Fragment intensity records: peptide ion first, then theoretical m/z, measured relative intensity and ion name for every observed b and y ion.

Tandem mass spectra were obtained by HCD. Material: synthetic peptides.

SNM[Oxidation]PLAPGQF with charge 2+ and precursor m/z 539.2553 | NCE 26
166.086 23 y1
349.118 20 b3
351.166 8 y3
446.170 9 b4
448.219 100 y4
519.256 45 y5
559.254 23 b5
630.292 45 b6
912.424 10 b9

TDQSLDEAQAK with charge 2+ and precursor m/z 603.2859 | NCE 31
147.113 15 y1
217.082 43 b2
218.150 22 y2
345.140 23 b3
346.208 13 y3
387.703 4 y7^2
417.246 27 y4
432.173 15 b4
495.249 7 y9^2
545.257 3 b5
546.288 26 y5
660.284 2 b6
661.315 83 y6
774.399 54 y7
861.431 100 y8
989.490 22 y9
1104.517 5 y10

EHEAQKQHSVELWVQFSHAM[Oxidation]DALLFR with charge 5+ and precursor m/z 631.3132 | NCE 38
175.119 100 y1
267.109 92 b2
322.187 21 y2
396.151 43 b3
435.271 38 y3
467.188 19 b4
545.279 27 y9^2
548.355 30 y4
587.784 31 b10^2
619.393 44 y5
652.305 38 b11^2
662.329 28 y11^2
708.847 44 b12^2
726.359 43 y12^2
734.420 32 y6
775.893 30 y13^2
801.887 18 b13^2
881.455 30 y7

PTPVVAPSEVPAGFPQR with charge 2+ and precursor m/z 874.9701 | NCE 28
175.119 2 y1
199.108 9 b2
296.160 2 b3
395.229 17 b4
400.230 6 y3
494.297 14 b5
565.334 25 b6
592.807 6 y11^2
604.320 2 y5
628.325 4 y12^2
772.410 19 y7
775.920 40 y15^2
826.444 4 y16^2
871.478 8 y8
977.530 4 b10
1000.521 3 y9
1087.553 5 y10
1184.606 100 y11
1255.643 46 y12
1354.711 21 y13
1453.780 3 y14
1550.833 5 y15